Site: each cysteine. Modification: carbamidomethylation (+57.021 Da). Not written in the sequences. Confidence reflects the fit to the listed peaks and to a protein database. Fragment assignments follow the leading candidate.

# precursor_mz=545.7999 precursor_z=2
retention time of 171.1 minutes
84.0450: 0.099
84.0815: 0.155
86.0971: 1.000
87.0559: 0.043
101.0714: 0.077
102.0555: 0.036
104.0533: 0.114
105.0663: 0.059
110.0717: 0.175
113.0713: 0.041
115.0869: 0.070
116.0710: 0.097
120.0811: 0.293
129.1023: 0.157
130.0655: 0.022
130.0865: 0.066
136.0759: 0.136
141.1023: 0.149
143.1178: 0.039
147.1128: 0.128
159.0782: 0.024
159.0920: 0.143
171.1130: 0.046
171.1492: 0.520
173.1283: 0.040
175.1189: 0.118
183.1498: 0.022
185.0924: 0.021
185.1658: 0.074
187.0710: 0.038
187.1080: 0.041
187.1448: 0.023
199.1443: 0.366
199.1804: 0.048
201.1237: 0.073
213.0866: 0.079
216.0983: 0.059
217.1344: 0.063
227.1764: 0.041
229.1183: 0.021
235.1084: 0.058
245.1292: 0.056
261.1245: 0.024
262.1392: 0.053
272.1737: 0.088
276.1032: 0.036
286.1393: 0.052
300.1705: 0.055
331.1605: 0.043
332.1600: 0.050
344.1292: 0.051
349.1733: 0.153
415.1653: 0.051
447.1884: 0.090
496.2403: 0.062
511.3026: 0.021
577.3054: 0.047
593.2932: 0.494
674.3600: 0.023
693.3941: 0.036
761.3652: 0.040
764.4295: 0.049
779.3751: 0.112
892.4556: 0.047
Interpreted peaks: y1 = 147.1128 | y2 = 262.1392 | y3 = 349.1733 | y4 = 496.2403 | y5 = 593.2932 | y6 = 779.3751 | y7 = 892.4556 | b2 = 199.1443 | y1-H2O = 129.1023 | y1-NH3 = 130.0865 | y3-H2O = 331.1605 | y6-H2O = 761.3652 | a2 = 171.1492 | PF-CO internal = 217.1344 | FS internal = 235.1084 | PF internal = 245.1292 | IW-CO internal = 272.1737 | IW internal = 300.1705 | PFS internal = 332.1600 | PFSN(deam) internal = 447.1884 | immonium K-NH3 = 84.0815 | immonium L/I = 86.0971 | immonium F = 120.0811 | immonium W = 159.0920
Top hit: VVIWPFSN(deam)K - 99%
Modifications: deamidation on N8
Elemental formula: C54H79N11O13
Calculated monoisotopic mass: 1089.5859 Da
Error: -0.6 ppm
Intensity explained: 65%
Protein match: Cell surface A33 antigen (GPA33, Q99795)
Taxon: Homo sapiens
Residues the ladder does not order: none

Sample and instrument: The sample originates from Homo sapiens. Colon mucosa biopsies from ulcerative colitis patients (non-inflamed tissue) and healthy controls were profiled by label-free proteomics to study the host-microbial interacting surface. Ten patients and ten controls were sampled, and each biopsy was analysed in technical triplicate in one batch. Recorded for this sample: material: colon mucosa biopsy (sigmoid); clinical group: healthy control; method: nanoLC C18, Q Exactive Plus, positive DDA, label-free. Proteolysis was carried out with trypsin. MS2 fragmentation method: HCD.